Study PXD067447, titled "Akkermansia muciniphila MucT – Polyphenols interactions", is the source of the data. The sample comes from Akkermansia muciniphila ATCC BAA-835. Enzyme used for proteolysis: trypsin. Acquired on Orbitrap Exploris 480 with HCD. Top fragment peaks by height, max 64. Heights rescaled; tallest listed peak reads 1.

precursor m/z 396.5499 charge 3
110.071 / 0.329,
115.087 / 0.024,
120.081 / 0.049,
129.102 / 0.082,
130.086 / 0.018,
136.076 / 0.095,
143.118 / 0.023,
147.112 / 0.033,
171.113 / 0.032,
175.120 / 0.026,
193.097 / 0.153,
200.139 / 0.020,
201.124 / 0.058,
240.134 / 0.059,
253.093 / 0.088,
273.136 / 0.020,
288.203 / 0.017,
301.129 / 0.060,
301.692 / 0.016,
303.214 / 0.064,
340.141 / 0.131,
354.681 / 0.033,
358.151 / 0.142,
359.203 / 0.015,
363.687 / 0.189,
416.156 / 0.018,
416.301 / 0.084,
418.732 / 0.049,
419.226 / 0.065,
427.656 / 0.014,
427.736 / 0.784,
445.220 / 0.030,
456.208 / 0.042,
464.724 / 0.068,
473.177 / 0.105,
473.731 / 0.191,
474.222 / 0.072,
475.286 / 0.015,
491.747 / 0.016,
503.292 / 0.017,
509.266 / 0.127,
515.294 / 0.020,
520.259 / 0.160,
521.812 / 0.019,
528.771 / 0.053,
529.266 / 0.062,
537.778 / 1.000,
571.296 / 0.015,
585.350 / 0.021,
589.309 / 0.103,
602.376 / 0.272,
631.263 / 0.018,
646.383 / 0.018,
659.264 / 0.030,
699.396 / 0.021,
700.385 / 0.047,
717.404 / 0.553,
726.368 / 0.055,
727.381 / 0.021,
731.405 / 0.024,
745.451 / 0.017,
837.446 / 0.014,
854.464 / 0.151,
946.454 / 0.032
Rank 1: unidentified
Neutral mass: 1186.628 Da